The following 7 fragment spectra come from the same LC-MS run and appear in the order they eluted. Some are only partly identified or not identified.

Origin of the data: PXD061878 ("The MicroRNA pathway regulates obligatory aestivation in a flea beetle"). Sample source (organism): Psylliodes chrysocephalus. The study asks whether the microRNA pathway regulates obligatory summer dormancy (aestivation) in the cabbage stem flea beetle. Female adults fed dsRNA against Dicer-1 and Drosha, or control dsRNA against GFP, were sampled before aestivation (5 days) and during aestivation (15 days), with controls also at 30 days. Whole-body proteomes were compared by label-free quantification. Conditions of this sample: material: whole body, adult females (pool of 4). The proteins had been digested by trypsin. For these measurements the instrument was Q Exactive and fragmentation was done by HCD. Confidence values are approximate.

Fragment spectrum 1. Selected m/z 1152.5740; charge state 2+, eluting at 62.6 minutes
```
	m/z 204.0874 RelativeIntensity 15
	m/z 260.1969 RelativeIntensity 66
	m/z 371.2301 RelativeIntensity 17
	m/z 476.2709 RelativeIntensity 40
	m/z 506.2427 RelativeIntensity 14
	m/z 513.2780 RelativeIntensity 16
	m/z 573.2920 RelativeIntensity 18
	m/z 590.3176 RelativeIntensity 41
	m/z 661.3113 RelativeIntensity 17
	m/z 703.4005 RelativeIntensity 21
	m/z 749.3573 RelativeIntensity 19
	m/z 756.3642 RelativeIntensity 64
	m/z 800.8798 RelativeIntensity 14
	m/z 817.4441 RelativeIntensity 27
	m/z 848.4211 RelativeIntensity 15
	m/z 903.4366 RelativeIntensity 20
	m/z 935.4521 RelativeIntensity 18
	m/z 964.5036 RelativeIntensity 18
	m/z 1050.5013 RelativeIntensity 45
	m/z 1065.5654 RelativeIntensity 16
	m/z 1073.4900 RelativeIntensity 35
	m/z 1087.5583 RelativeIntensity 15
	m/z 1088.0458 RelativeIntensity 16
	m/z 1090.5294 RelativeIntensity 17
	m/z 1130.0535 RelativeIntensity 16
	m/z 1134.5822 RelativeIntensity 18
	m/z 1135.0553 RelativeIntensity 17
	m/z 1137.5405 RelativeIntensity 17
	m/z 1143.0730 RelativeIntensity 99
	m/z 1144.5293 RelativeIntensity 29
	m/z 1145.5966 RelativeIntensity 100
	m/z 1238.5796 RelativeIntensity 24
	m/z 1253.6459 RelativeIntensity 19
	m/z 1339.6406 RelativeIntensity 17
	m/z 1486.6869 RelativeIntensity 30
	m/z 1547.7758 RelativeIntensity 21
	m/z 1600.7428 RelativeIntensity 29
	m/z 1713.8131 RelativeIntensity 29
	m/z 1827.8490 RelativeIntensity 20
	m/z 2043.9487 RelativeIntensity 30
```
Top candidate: ENLRQDFFSTTFNLNSEIK with an M+1 precursor
P(correct): 99%
Neutral mass: 2303.133 Da (M+1 peak)
Labelled peaks: 260.1969 -> y2, 371.2301 -> y3-H2O, 476.2709 -> y4, 513.2780 -> b4, 573.2920 -> y5-NH3, 590.3176 -> y5, 661.3113 -> b11-H2O++, 703.4005 -> y6, 756.3642 -> b6, 800.8798 -> b13++, 817.4441 -> y7, 848.4211 -> b14-H2O++, 903.4366 -> b7, 964.5036 -> y8, 1050.5013 -> b8, 1065.5654 -> y9, 1087.5583 -> y18++, 1137.5405 -> b9, 1143.0730 -> parent-H2O++, 1238.5796 -> b10, 1253.6459 -> y11, 1339.6406 -> b11, 1486.6869 -> b12, 1547.7758 -> y13, 1600.7428 -> b13, 1713.8131 -> b14, 1827.8490 -> b15, 2043.9487 -> b17

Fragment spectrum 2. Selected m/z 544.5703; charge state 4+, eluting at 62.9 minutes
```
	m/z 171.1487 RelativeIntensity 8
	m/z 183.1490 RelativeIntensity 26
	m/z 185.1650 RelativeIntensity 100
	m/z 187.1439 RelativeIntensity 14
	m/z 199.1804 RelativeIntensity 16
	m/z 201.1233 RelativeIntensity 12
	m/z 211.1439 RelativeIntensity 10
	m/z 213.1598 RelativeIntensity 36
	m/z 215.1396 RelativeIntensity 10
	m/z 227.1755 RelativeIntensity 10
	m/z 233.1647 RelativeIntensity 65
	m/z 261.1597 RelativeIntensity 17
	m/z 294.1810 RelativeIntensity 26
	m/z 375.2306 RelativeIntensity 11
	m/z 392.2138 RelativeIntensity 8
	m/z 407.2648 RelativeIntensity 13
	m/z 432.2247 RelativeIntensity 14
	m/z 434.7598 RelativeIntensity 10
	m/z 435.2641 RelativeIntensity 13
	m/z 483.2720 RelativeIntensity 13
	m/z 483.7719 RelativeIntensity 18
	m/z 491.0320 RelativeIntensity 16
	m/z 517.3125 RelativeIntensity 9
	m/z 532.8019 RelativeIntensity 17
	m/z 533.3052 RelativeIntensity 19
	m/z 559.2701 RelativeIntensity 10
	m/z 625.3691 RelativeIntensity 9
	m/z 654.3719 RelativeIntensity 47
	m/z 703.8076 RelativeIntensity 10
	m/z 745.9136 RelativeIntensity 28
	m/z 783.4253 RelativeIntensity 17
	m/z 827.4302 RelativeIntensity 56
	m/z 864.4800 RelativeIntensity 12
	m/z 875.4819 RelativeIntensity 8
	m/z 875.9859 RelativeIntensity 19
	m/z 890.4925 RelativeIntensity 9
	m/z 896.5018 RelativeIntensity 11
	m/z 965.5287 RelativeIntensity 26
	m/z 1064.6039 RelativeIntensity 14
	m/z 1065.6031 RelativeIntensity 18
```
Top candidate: VLPLKDVETIVTDDKVIFK with an M+3 precursor
P(correct): 90%
Neutral mass: 2174.252 Da (M+3 peak)
Labelled peaks: 185.1650 -> a2, 213.1598 -> b2, 294.1810 -> y2, 375.2306 -> y6++, 407.2648 -> y3, 483.2720 -> y8++, 483.7719 -> y8++ isotope, 532.8019 -> y9++, 533.3052 -> y9++ isotope, 864.4800 -> y7, 875.4819 -> y15++, 875.9859 -> y15++ isotope, 965.5287 -> y8, 1064.6039 -> y9, 1065.6031 -> y9 isotope

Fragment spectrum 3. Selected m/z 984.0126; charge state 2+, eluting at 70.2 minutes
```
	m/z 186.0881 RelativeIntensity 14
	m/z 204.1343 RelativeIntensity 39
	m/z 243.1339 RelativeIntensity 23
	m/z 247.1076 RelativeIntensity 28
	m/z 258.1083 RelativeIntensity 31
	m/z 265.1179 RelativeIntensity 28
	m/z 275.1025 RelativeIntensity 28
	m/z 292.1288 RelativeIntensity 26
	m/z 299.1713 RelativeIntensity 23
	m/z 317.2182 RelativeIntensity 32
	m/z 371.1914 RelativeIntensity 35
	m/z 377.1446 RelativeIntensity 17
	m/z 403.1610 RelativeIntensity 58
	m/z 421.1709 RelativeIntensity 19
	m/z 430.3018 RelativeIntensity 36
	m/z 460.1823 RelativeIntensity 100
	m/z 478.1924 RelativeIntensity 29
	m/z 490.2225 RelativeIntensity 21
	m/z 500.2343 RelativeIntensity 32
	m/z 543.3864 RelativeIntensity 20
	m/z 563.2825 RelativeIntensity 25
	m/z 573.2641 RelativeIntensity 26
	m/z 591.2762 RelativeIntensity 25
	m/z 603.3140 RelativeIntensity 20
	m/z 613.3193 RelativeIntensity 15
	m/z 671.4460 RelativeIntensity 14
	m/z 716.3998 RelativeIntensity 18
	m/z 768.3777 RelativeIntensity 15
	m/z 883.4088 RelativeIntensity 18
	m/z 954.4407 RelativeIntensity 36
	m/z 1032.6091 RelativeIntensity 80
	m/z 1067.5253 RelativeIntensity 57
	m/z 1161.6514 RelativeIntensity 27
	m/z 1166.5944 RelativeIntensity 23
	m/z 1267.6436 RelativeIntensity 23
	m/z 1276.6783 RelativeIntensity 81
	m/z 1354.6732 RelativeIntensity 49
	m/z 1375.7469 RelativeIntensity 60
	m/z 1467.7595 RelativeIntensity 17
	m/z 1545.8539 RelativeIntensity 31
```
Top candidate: EYQGLVDEPTYQILLGK with an M+1 precursor
P(correct): 99%
Neutral mass: 1966.011 Da (M+1 peak)
Labelled peaks: 186.0881 -> QG internal, 204.1343 -> y2, 265.1179 -> a2, 275.1025 -> b2-H2O, 292.1288 -> YQ internal, 299.1713 -> QGL internal, 317.2182 -> y3, 403.1610 -> b3-H2O, 421.1709 -> b3, 430.3018 -> y4, 460.1823 -> b4-H2O, 478.1924 -> b4, 543.3864 -> y5, 563.2825 -> a5, 573.2641 -> b5-H2O, 591.2762 -> b5, 603.3140 -> PTYQI internal, 671.4460 -> y6, 716.3998 -> PTYQIL internal, 1032.6091 -> y9, 1161.6514 -> y10, 1276.6783 -> y11, 1375.7469 -> y12, 1545.8539 -> y14

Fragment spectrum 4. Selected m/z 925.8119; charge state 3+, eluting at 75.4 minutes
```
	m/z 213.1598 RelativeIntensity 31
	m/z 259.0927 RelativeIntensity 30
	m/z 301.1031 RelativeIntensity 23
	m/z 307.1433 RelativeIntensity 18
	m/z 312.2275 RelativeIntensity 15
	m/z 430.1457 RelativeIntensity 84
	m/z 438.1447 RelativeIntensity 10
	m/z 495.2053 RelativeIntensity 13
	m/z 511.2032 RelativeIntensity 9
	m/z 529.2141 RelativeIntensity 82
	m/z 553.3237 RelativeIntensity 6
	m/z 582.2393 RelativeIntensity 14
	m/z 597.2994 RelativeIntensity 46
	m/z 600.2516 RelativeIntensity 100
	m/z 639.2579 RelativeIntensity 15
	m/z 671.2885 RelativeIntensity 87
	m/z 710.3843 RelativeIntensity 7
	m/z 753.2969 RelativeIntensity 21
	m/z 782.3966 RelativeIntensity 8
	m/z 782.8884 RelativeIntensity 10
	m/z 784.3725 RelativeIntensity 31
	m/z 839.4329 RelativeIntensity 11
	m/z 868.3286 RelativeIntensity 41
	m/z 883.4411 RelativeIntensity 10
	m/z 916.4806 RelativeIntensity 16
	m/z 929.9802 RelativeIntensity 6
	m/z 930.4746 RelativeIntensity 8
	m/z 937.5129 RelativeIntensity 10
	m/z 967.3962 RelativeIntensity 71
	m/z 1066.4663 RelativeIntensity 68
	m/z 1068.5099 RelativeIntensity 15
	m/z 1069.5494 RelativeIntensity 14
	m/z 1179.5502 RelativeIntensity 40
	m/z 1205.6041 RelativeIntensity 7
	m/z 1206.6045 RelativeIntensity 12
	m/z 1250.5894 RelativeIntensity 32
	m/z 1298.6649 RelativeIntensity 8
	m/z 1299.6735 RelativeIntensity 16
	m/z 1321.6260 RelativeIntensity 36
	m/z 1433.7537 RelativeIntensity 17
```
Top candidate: IVVIDFDNPQAEPNWVNLIPEHSK with an M+1 precursor
P(correct): 90%
Neutral mass: 2774.414 Da (M+1 peak)
Labelled peaks: 213.1598 -> b2, 312.2275 -> b3, 597.2994 -> y5, 710.3843 -> y6, 916.4806 -> b8, 929.9802 -> y16++, 930.4746 -> y16++ isotope, 937.5129 -> y8, 1433.7537 -> y12

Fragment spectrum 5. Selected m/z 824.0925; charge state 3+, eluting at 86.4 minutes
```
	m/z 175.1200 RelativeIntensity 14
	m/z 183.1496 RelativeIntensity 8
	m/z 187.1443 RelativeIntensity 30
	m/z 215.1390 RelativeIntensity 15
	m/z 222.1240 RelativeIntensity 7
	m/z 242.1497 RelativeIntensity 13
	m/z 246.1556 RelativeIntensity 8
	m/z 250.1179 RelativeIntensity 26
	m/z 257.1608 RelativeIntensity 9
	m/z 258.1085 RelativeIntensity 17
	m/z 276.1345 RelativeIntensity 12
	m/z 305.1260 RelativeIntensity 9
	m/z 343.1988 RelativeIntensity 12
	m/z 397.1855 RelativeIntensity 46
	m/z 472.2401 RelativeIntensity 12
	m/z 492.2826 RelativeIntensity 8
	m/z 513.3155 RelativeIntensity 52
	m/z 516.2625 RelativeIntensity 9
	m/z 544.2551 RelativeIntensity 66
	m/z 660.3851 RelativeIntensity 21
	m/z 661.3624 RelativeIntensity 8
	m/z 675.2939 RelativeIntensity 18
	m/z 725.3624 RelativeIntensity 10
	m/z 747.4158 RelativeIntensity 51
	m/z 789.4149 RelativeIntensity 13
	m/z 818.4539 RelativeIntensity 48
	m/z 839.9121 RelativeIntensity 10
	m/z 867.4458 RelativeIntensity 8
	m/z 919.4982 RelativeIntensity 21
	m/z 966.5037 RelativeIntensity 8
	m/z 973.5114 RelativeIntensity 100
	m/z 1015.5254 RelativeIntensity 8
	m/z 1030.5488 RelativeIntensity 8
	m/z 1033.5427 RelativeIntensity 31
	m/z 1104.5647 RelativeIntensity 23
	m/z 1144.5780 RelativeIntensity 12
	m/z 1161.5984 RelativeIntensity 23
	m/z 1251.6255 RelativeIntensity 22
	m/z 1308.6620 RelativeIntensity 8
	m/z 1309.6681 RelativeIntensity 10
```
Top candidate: TLQEFGLLQMFQNTASFPGIAR with an M+1 precursor
P(correct): 99%
Neutral mass: 2469.256 Da (M+1 peak)
Labelled peaks: 175.1200 -> y1, 187.1443 -> a2, 215.1390 -> b2, 242.1497 -> LQ internal, 246.1556 -> y2, 257.1608 -> y5++, 258.1085 -> QE internal, 276.1345 -> FQ internal, 343.1988 -> b3, 472.2401 -> b4, 513.3155 -> y5, 660.3851 -> y6, 747.4158 -> y7, 789.4149 -> b7, 818.4539 -> y8, 919.4982 -> y9, 1015.5254 -> y10-H2O, 1030.5488 -> b9, 1033.5427 -> y10, 1144.5780 -> b10-NH3, 1161.5984 -> b10, 1308.6620 -> b11, 1309.6681 -> b11 isotope

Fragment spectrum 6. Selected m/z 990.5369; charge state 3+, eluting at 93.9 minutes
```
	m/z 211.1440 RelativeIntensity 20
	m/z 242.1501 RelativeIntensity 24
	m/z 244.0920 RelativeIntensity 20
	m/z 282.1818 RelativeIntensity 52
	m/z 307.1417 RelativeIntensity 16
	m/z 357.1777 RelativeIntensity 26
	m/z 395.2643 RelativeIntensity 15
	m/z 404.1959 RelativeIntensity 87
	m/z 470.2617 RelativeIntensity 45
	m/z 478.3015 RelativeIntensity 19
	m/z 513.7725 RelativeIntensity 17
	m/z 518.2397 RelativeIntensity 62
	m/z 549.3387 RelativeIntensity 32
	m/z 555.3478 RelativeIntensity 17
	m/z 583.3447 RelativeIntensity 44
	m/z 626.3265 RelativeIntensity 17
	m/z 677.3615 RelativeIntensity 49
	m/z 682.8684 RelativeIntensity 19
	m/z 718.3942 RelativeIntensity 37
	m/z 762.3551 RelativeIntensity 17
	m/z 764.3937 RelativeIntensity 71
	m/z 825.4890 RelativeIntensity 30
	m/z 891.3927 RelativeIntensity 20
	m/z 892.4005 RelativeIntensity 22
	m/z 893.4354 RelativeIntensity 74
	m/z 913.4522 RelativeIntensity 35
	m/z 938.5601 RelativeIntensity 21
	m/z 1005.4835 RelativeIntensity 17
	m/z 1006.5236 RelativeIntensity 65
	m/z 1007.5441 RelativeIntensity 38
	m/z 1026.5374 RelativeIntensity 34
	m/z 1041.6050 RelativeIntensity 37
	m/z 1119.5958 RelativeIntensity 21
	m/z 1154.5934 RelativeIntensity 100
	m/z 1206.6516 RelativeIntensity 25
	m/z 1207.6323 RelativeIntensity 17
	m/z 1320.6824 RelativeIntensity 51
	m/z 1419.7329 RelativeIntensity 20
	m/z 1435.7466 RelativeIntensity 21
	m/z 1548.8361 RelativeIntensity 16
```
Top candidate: RNLWDEVIQPLALVNSLLESPEYLR with an M+2 precursor
P(correct): 99%
Neutral mass: 2968.589 Da (M+2 peak)
Labelled peaks: 211.1440 -> PL internal, 242.1501 -> IQ internal, 282.1818 -> PLA internal, 395.2643 -> PLAL internal, 470.2617 -> EVIQ internal, 513.7725 -> b8++, 626.3265 -> b10++, 677.3615 -> y5, 682.8684 -> b11++, 718.3942 -> b12++, 764.3937 -> y6, 893.4354 -> y7, 913.4522 -> b7, 1006.5236 -> y8, 1026.5374 -> b8, 1119.5958 -> y9, 1154.5934 -> b9, 1320.6824 -> y11

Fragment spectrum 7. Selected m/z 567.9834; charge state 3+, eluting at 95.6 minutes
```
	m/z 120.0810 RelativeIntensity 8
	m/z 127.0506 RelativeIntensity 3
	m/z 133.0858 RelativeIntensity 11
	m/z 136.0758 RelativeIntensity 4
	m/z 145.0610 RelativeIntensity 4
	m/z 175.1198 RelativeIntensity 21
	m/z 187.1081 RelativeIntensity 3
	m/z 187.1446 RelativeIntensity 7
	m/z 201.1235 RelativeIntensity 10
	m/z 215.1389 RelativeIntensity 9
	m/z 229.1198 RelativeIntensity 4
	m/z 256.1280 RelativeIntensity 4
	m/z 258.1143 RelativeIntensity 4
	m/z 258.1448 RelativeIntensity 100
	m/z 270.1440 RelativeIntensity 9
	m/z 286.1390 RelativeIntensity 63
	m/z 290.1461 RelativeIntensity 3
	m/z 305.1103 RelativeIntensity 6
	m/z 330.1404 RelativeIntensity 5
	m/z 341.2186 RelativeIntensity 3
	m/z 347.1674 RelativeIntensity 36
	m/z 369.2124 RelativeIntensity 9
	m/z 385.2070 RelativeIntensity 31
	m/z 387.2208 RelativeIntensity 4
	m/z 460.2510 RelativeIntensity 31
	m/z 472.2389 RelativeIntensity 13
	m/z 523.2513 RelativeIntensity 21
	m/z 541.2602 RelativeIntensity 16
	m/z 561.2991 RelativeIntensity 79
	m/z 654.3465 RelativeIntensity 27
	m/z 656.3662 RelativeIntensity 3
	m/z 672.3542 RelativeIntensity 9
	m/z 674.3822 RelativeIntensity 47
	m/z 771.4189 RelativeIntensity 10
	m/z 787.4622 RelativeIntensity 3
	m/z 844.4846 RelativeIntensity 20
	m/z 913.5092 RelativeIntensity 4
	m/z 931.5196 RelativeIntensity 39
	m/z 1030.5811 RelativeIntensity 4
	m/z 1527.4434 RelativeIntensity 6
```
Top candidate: [+57.0215]-DLVSSLVSGLLTIGDR
P(correct): 70%
Neutral mass: 1700.928 Da
Labelled peaks: 145.0610 -> a1, 175.1198 -> y1, 187.1081 -> VS internal, 187.1446 -> LT-CO internal, 201.1235 -> SL internal, 215.1389 -> LT internal, 258.1448 -> a2, 286.1390 -> b2, 290.1461 -> y2, 330.1404 -> y3-NH3, 347.1674 -> y3, 385.2070 -> b3, 387.2208 -> LVSS internal, 460.2510 -> y4, 472.2389 -> b4, 541.2602 -> b5-H2O, 561.2991 -> y5, 654.3465 -> b6-H2O, 656.3662 -> y6-H2O, 672.3542 -> b6, 674.3822 -> y6, 771.4189 -> b7, 787.4622 -> y7, 844.4846 -> y8, 913.5092 -> y9-H2O, 931.5196 -> y9, 1030.5811 -> y10